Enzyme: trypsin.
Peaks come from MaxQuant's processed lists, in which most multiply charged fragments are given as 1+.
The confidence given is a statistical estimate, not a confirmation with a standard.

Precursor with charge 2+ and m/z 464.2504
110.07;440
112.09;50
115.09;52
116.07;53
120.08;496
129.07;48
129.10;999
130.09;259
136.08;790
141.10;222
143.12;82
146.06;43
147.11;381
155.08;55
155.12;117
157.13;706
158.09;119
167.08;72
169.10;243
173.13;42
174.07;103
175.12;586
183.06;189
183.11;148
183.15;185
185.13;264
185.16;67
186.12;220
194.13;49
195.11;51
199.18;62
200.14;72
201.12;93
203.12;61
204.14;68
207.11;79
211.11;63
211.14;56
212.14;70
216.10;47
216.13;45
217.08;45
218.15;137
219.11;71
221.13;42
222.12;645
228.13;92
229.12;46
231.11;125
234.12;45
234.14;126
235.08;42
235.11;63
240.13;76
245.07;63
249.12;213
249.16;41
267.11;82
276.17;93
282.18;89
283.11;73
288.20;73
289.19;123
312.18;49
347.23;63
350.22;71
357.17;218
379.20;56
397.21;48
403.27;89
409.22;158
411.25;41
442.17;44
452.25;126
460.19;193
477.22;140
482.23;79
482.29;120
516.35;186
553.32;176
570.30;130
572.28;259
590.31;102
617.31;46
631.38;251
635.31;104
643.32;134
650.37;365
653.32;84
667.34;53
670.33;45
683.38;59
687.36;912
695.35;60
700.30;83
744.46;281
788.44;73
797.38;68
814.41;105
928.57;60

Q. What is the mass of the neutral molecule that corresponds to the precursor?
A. Neutral mass = 2 × (m/z − 1.00728) = 926.486 Da.

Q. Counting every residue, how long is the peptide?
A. The peptide is 8 residues long.

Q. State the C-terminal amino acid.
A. Residue: lysine (K).

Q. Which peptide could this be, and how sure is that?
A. {"INTFYAAK": "confident, 98%"}

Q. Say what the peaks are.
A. y_1-H2O at 129.10; imm Y at 136.08; imm F at 120.08; y_1 at 147.11; y_1-NH3 at 130.09; y_2 at 218.15; y_4 at 452.25; y_3 at 289.19; y_7 at 814.41; y_2-NH3 at 201.12; b_2 at 228.13; a_2 at 200.14; y_7-NH3 at 797.38; b_2-NH3 at 211.11

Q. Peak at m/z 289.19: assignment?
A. m/z 289.19 is assigned as y_3, that is, the last 3 residues (AAK), charge 1+.